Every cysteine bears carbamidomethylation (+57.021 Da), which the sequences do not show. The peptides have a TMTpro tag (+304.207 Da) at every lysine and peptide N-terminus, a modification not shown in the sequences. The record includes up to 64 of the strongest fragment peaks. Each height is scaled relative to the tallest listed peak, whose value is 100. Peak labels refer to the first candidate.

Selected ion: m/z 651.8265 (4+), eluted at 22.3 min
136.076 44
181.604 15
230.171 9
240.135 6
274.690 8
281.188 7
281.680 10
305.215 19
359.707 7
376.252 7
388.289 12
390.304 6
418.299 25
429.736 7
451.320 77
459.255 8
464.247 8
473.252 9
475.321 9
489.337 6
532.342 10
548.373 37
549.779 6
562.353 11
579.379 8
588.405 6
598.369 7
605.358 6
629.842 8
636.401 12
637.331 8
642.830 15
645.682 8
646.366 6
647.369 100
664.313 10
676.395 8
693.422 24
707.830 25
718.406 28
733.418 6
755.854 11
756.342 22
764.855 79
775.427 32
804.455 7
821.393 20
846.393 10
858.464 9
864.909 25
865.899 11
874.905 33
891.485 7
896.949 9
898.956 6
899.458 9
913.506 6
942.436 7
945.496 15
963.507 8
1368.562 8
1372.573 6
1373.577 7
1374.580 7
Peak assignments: 451.320 y(1) | 579.379 y(2) | 636.401 y(3) | 693.422 y(4) | 913.506 y(6) | 664.313 y(9)(2+) | 707.830 y(10)(2+) | 764.855 y(11)(2+) | 821.393 y(12)(2+) | 864.909 y(13)(2+) | 418.299 b(1) | 475.321 b(2) | 532.342 b(3) | 647.369 b(4) | 718.406 b(5) | 775.427 b(6) | 963.507 b(8) | 562.353 y(2)-NH3 | 281.680 y(2)-NH3(2+) | 676.395 y(4)-NH3 | 755.854 y(11)-H2O(2+) | 756.342 y(11)-NH3(2+) | 858.464 b(7)-H2O | 945.496 b(8)-H2O | 390.304 a(1) | 136.076 immonium Y | 305.215 intact tag
Best hit: IGGDAGTSLNSNDYGYGGQK with a sodium ion in place of a proton (+21.982 Da); the site is not settled
Reliability: 90%
Close rivals: none close
From protein: Far upstream element-binding protein 1 (Fubp1, Q91WJ8); Position in protein: 41-60; Taxon: Mus musculus; Precursor neutral mass: 2603.277 Da

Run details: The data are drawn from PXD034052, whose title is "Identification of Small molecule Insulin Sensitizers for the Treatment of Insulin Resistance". Species: Mus musculus. Conditions of this sample: multiplex: pooled TMTpro-16plex channels of mixed experimental conditions. enzyme=trypsin. Mass spectrometer: Orbitrap Eclipse. Fragmentation method: HCD.